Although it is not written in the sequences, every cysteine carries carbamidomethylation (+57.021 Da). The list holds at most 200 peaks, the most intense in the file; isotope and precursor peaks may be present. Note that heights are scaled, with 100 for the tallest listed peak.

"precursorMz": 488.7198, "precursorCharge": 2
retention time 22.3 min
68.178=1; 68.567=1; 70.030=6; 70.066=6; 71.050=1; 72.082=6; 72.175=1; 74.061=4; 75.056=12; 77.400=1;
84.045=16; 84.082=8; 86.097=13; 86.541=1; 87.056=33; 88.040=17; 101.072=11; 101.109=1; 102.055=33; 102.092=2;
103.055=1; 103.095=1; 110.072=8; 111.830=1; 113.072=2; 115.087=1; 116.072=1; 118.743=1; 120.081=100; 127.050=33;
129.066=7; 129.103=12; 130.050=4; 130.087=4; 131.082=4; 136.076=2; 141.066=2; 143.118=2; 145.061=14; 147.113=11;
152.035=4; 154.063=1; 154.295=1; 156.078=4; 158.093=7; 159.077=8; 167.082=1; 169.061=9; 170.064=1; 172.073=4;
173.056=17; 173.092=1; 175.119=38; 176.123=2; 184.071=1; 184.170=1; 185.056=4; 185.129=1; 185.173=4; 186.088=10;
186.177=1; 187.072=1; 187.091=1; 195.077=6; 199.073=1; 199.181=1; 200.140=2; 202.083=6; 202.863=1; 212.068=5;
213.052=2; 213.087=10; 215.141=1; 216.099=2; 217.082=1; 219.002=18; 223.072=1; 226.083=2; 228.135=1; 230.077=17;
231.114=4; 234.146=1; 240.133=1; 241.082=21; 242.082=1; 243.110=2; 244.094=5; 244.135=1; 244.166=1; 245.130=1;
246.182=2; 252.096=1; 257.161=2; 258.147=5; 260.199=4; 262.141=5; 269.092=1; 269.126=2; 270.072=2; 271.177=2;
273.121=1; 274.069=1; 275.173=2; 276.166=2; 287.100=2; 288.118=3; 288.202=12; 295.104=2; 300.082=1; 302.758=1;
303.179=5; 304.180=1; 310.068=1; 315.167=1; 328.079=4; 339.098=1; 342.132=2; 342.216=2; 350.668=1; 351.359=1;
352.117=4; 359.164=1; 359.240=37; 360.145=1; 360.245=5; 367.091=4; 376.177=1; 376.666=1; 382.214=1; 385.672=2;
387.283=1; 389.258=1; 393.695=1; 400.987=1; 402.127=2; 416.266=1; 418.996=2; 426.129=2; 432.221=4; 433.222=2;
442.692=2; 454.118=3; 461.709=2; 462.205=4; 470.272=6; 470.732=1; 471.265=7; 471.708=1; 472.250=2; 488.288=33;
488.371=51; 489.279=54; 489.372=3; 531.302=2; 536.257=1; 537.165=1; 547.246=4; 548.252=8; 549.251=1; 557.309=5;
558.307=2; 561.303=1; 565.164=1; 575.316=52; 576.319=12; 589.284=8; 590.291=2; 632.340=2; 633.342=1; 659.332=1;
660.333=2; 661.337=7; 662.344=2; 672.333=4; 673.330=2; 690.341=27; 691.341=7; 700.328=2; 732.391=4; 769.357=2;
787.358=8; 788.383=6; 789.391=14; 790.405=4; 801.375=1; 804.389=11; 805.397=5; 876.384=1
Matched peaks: 175.119 y1, 288.202 y2, 359.240 y3, 575.316 y5, 690.341 y6, 804.389 y7, 173.056 b2, 287.100 b3, 402.127 b4, 158.093 y1-17, 271.177 y2-17, 342.216 y3-17, 470.272 y4-18, 557.309 y5-18, 672.333 y6-18, 787.358 y7-17, 393.695 y7-18(2+), 270.072 b3-17, 145.061 a2, 288.118 int(SEA), 84.045 immonium E-18, 86.097 immonium L/I, 87.056 immonium N, 88.040 immonium D, 102.055 immonium E, 176.123 y1 isotope, 360.245 y3 isotope, 558.307 y5-18 isotope, 576.319 y5 isotope, 691.341 y6 isotope, 805.397 y7 isotope
Candidate: GDNDSEALR [firm]
Modified residues: none; Chemical formula: C37H61N13O18; Precursor mass error: -0.7 ppm; Bond coverage: 6 of 8; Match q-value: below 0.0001; Taxon: Drosophila melanogaster; Measured neutral mass: 975.425 Da; Order not fixed by the main ion series: G1-D2, S5-E6

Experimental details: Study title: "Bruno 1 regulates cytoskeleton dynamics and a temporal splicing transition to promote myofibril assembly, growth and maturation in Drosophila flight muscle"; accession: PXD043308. Source organism: Drosophila melanogaster. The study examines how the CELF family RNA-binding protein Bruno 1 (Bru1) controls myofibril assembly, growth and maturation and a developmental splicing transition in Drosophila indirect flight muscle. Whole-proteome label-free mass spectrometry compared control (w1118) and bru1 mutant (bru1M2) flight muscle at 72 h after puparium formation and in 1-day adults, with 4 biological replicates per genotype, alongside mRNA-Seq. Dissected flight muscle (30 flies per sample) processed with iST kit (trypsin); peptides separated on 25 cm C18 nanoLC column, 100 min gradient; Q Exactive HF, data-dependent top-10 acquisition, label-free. Sample details: material: flight muscle. The proteins underwent trypsin digestion. Precursors were fragmented using HCD; instrument: Q Exactive HF.